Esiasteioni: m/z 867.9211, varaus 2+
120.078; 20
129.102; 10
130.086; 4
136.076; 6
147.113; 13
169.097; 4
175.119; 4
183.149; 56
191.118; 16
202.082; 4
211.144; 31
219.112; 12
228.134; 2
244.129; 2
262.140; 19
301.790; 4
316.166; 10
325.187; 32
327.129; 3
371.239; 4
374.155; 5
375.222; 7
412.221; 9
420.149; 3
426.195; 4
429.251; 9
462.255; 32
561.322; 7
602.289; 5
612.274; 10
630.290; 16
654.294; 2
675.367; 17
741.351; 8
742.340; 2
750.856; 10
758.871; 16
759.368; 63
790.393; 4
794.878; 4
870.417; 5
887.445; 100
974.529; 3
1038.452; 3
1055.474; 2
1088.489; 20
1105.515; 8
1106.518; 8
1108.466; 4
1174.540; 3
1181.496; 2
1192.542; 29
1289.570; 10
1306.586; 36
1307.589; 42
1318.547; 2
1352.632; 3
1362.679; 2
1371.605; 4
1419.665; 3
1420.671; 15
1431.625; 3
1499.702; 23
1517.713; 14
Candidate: FAPLNSW(diox)PDNVSLDK (high, 90%)
PTMs: dioxidation on W7
Theoretical neutral mass: 1733.8261 Da
Matched intensity: 75%
Bonds covered: 13 of 14
Species: Sordaria macrospora
Measured neutral mass: 1733.828 Da
Residues whose order the peaks leave open: F1-A2
Peak assignments: 887.445 -> y8, 183.149 -> internal PL-CO, 1307.589 -> y11+i, 1306.586 -> y11, 462.255 -> y4, 325.187 -> internal PLN, 211.144 -> internal PL, 1192.542 -> y10, 1499.702 -> y13-NH3, 1088.489 -> y9-NH3, 262.140 -> y2, 675.367 -> y6, 630.290 -> internal PLNSW(diox), 191.118 -> a2, 758.871 -> y13(2+), 147.113 -> y1, 219.112 -> b2, 316.166 -> b3, 129.102 -> y1-H2O, 1289.570 -> y11-NH3, 412.221 -> internal PLNS, 429.251 -> b4, 1106.518 -> y9+i, 1105.515 -> y9, 375.222 -> y3, 561.322 -> y5, 870.417 -> y8-NH3, 130.086 -> y1-NH3, 202.082 -> internal NS, 426.195 -> internal PDNV, 169.097 -> internal AP, 790.393 -> y7, 420.149 -> internal NSW(diox), 327.129 -> internal PDN, 1174.540 -> y10-H2O, 1419.665 -> y12, 228.134 -> internal LN, 244.129 -> y2-H2O

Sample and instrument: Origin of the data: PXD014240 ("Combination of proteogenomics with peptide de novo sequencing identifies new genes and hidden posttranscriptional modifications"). The biological source of the sample is Sordaria macrospora. Experimental condition: strain: R19027 (wild type); genotype: wild type; genome: PRJNA391581; material: mycelium; time: 7 days; medium: BMM liquid medium; method: trypsin digestion, pH 8. The digestion used trypsin.